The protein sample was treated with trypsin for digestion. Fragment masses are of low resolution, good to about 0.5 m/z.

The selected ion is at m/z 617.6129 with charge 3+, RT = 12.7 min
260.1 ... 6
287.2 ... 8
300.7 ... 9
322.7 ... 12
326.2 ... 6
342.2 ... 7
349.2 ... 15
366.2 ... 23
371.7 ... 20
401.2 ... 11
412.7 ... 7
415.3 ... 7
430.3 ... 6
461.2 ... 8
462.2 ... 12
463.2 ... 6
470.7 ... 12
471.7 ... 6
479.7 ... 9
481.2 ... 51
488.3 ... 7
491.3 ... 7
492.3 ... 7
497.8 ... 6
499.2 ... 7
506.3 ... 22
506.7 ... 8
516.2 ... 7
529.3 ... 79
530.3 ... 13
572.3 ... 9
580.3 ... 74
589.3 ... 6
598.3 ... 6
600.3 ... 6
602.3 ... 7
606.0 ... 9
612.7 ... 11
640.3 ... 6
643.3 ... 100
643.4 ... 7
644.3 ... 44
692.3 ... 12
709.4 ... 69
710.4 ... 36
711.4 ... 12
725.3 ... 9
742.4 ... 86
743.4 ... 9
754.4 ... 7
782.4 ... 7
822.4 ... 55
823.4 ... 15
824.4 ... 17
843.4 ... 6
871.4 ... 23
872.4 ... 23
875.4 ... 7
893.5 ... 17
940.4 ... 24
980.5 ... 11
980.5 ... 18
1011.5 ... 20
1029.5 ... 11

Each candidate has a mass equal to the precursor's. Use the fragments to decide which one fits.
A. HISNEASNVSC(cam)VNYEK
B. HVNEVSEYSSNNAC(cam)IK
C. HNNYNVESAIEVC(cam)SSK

Answer: C, HNNYNVESAIEVC(cam)SSK.

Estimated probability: 99%
Labelled peaks: b5 (643.3), b6 (742.4), b4 (529.3), y5 (580.3), y6 (709.4), y7 (822.4), y4 (481.2), y6 isotope (710.4), b8-H2O (940.4), b3 (366.2), b7 (871.4), b9-H2O²⁺ (506.3), b9-H2O (1011.5), b6²⁺ (371.7), y9 (980.5), y8 (893.5), b3-NH3 (349.2), y7 isotope (823.4), b4 isotope (530.3), y6-NH3 (692.3), b8-H2O²⁺ (470.7), b9 (1029.5), b6-NH3 (725.3), b8²⁺ (479.7), a7 (843.4)